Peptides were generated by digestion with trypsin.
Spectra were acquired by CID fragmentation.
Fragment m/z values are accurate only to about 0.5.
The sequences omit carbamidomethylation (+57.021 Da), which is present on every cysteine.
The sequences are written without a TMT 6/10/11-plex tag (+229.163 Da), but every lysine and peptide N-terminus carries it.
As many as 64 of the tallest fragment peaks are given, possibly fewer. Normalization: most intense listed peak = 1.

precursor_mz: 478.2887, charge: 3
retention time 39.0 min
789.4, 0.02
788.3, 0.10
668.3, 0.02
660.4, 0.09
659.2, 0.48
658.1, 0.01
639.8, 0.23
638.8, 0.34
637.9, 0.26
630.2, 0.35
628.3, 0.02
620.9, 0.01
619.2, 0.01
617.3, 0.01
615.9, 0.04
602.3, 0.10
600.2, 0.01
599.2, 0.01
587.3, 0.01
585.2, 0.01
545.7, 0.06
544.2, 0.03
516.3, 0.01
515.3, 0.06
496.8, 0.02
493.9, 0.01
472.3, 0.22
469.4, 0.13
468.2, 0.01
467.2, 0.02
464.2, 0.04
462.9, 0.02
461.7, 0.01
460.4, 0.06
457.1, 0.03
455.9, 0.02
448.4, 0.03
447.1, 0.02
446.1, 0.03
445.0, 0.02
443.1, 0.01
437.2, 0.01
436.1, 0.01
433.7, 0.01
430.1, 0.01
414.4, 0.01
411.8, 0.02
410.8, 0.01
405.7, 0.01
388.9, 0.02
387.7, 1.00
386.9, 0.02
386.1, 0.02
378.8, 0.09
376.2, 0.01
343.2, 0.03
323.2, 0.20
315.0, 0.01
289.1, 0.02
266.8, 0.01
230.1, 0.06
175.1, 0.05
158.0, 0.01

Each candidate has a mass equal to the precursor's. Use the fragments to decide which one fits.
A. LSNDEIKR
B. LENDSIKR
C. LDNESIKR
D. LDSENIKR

Answer: A

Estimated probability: 0.99
Peak labels:
ion	m/z
y4^2	387.7
b4	659.2
b7^2	630.2
precursor-H2O^3	472.3
y3^2	323.2
b5	788.3
b4 iso1	660.4
y4-H2O^2	378.8
y7^2	545.7
y2-NH3	515.3
y1	175.1
b1	343.2
b3	544.2
y3-NH3	628.3
b5 iso1	789.4